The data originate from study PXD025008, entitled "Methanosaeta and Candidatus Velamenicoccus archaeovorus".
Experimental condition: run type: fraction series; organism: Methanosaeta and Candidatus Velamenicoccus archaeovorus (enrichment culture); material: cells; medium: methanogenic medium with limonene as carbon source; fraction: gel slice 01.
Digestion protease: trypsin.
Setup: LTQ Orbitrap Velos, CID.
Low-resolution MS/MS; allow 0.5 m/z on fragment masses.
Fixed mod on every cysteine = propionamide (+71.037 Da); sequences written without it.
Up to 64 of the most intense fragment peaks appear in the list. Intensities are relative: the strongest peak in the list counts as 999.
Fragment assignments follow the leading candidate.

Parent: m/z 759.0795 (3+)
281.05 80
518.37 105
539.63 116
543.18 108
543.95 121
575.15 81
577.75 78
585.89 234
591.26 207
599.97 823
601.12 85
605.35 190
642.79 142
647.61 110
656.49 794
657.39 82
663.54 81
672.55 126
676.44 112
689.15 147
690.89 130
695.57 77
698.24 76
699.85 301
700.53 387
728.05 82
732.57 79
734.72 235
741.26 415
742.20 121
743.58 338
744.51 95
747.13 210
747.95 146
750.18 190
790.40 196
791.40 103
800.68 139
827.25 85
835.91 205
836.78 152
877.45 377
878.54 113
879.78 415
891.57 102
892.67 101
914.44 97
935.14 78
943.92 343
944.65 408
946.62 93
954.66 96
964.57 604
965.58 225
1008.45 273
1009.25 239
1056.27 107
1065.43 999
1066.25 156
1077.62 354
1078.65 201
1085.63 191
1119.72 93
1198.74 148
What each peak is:
b21^2+ 1065.43
b12^2+ 599.97
b13^2+ 656.49
y9 964.57
b18^2+ 879.78
y8 877.45
y10 1077.62
b19^2+ 943.92
b15^2+ 743.58
b14^2+ 699.85
b20^2+ 1008.45
y9 isotope 965.58
b17^2+ 835.91
y10 isotope 1078.65
y7 790.40
b11 1085.63
y5 605.35
b12 1198.74
b16^2+ 800.68
b14-H2O^2+ 690.89
y14-H2O^2+ 672.55
y8 isotope 878.54
y6 676.44
b13-H2O^2+ 647.61
b21-H2O^2+ 1056.27
y4 518.37
y7 isotope 791.40
b8 914.44
b19-H2O^2+ 935.14
Putative peptide: ASRPILYIGGGIISSNASEELK (99%)
Modified residues: none; Error: -2.3 ppm; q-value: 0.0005; Residues the ladder does not order: A1-I8